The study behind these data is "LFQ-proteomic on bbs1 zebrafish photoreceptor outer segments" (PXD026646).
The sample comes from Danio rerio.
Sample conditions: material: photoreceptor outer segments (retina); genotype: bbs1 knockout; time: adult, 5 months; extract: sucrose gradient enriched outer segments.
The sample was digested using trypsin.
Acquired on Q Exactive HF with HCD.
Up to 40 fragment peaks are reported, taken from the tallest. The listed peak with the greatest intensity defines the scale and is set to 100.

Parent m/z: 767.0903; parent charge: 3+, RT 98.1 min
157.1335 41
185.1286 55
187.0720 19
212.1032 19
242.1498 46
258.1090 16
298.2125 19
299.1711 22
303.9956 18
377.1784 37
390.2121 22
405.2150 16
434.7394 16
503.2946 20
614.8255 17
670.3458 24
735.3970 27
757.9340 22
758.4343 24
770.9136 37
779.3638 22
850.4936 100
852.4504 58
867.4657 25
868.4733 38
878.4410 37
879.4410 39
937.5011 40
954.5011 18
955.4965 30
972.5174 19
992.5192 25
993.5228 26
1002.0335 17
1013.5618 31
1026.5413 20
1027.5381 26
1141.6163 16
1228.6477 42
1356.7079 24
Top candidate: ALLQGLYALQSQYPHLLSGAR
Probability: 99%
Competing matches: none found
PTMs: none | Monoisotopic mass: 2298.2485 Da | Precursor error: +0.3 ppm | Intensity explained: 58% | Bonds covered: 13 of 20 | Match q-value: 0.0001 | Order not shown by the fragments: A1-L2, G5-L6, P14-L16, S18-R21
Annotation: 390.2121 (y4); 503.2946 (y5); 850.4936 (y8); 1013.5618 (y9); 1141.6163 (y10); 1228.6477 (y11); 614.8255 (y11(2+)); 1356.7079 (y12); 735.3970 (y13(2+)); 770.9136 (y14(2+)); 852.4504 (y15(2+)); 937.5011 (y17(2+)); 185.1286 (b2); 298.2125 (b3); 670.3458 (y12-NH3(2+)); 992.5192 (y18-H2O(2+)); 157.1335 (a2); 242.1498 (internal LQ); 299.1711 (internal LQG); 405.2150 (internal GLYA)